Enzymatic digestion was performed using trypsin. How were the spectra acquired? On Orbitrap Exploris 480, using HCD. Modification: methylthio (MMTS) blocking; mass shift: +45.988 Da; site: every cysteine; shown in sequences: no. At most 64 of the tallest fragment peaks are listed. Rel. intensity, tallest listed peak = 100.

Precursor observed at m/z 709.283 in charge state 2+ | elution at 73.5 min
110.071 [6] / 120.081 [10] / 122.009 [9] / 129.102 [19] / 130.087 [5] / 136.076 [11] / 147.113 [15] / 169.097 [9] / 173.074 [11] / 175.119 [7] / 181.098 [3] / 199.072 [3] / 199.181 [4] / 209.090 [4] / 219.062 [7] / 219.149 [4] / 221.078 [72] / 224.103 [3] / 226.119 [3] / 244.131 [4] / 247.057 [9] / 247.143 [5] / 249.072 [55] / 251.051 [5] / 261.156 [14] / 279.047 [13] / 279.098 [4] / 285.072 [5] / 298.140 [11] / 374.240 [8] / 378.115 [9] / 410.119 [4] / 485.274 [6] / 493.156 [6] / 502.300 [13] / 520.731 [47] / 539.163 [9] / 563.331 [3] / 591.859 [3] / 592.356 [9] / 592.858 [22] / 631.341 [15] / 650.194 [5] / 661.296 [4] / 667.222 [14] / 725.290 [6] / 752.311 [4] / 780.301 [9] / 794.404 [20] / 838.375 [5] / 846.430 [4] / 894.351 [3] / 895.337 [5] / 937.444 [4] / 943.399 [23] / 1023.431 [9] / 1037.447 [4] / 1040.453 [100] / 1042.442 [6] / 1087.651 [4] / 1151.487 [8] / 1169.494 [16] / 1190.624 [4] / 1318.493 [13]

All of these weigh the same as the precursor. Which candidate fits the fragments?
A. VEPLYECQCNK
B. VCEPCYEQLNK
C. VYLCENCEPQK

VCEPCYEQLNK, option B. Matching the b and y ions to the spectrum gives 3 for A, 13 for B and 2 for C.

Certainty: 0.99
Marked peaks:
147.113 y1
261.156 y2
374.240 y3
502.300 y4
631.341 y5
794.404 y6
943.399 y7
1040.453 y8
520.731 y8^2
1169.494 y9
1318.493 y10
249.072 b2
378.115 b3
129.102 y1-H2O
130.087 y1-NH3
244.131 y2-NH3
485.274 y4-NH3
1023.431 y8-NH3
1151.487 y9-H2O
221.078 a2
219.062 internal-PC-CO
247.057 internal-PC
251.051 internal-CE-CO
279.047 internal-CE
410.119 internal-PCY
539.163 internal-EPCY
667.222 internal-PCYEQ
780.301 internal-PCYEQL
136.076 immonium Y